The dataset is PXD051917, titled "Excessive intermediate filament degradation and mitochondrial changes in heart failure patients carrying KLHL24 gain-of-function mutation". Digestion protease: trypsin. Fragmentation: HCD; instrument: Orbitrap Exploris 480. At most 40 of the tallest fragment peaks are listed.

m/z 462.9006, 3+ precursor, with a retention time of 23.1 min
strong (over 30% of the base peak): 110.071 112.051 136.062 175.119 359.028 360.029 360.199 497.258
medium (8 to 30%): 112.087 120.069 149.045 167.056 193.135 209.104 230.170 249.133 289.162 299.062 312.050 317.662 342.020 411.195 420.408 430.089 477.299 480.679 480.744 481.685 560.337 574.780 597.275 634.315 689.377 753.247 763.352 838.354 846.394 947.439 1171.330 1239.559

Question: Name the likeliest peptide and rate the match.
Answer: (+304.21)-ATM(+15.99)EHHANR 99%

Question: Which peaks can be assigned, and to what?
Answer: H immonium = 110.071; y4 = 497.258; y3 = 360.199; y1 = 175.119; y4++ = 249.133; y5 = 634.315; R-NH3 immonium = 112.087; y7-CH4SO = 846.394; b4-CH4SO = 689.377; y5++ = 317.662; y8-CH4SO = 947.439; b2 = 477.299; b3-CH4SO = 560.337; y6 = 763.352; y2 = 289.162